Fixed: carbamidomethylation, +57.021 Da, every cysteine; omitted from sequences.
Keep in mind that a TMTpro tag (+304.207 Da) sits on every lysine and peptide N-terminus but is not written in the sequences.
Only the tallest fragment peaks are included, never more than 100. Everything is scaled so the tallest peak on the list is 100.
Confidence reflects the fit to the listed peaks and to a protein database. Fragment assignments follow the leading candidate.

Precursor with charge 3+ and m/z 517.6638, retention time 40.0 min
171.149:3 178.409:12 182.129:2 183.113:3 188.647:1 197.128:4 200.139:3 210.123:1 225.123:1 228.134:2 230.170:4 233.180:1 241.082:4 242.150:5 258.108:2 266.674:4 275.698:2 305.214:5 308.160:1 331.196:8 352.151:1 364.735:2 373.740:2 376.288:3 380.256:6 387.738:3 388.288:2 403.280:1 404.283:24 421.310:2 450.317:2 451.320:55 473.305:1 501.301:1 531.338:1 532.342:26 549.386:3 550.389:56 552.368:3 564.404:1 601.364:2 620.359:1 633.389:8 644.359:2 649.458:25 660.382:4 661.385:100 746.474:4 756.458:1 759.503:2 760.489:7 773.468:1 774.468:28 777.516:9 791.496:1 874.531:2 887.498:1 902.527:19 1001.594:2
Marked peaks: y1 +K (451.320); y2 +V (550.389); y2(2+) (275.698); y3 +V (649.458); y4 +Q (777.516); b1 +V (404.283); b2 +Q (532.342); b3 +E (661.385); b4 +I (774.468); b5 +Q (902.527); b6 +V (1001.594); y4-H2O (759.503); y4-NH3 (760.489); b3-NH3 (644.359); b4-H2O (756.458); a1 (376.288); a3 (633.389); a4 (746.474); a5 (874.531); internal QV-CO (200.139); internal QV (228.134); internal IQ (242.150); internal QE (258.108); tag ion (305.214)
Best match: VQEIQVVK
Confidence: secure
Mods: only the fixed ones; Molecular formula: C58[13C]14H125N13[15N]4O19; Monoisotopic mass: 1549.9689 Da; Precursor mass error: +0.4 ppm; Share of listed intensity explained: 81%; Source protein: Large ribosomal subunit protein bL19m (MRPL19, P49406); Protein positions: 171-178; Order not shown by the fragments: none

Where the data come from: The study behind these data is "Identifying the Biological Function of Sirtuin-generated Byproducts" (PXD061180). The sample comes from Homo sapiens. The sample: strain: HCT116; material: cell lysate; extract: soluble fraction after 48-58 °C heat gradient; multiplexed treatments: water control, O-acetyl-ADP-ribose, ADP-ribose, nicotinamide, NAD, AMP (1 mM each). The peptides come from proteins digested with trypsin. Instrument: Orbitrap Fusion Lumos (fragmentation by HCD).